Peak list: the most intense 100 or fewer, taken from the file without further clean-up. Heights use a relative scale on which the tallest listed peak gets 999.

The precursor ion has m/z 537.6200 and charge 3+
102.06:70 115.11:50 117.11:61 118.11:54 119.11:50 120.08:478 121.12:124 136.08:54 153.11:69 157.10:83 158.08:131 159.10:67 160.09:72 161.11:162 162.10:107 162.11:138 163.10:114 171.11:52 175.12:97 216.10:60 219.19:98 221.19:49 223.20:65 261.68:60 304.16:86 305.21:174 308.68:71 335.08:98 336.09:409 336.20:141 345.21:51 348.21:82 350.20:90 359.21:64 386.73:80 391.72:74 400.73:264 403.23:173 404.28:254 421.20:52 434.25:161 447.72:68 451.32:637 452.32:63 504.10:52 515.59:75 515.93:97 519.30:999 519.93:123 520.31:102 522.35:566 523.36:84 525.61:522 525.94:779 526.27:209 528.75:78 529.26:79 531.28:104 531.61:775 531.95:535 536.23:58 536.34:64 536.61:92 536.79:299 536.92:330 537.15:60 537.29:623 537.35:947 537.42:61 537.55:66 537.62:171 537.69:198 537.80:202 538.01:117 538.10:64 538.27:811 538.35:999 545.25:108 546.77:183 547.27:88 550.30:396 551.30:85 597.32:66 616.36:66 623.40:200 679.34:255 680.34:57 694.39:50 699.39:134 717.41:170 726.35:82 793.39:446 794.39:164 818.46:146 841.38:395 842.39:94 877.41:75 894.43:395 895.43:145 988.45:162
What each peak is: 531.61 precursor-H2O^3, 451.32 y(1), 522.35 y(2), 531.95 precursor-H2O^3 iso1, 841.38 b(4), 623.40 y(3), 305.21 intact tag, 537.62 precursor^3, 988.45 b(5), 434.25 b(1), 121.12 reporter, 842.39 b(4) iso1, 523.36 y(2) iso1, 726.35 b(3), 102.06 imm. E, 597.32 b(2), 452.32 y(1) iso1, 117.11 reporter, 261.68 y(2)^2, 118.11 reporter, 136.08 imm. Y, 115.11 reporter, 119.11 reporter
Peptide candidates:
* (+304.21)-Q(+0.98)YEDFTAK(+304.21) (confidence 99%)
Molecular formula: C59[13C]14H111N15[15N]2O23 | Calculated mass: 1609.8449 Da | Bond coverage: 7 of 7 | Protein's organism: Phaeodactylum tricornutum | Neutral mass: 1609.838 Da | Residues whose order the peaks leave open: none

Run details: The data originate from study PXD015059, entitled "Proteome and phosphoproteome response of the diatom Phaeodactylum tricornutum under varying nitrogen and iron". Organism of origin: Phaeodactylum tricornutum. Experimental condition: material: cells. enzyme=trypsin. Acquisition instrument: LTQ Orbitrap Velos.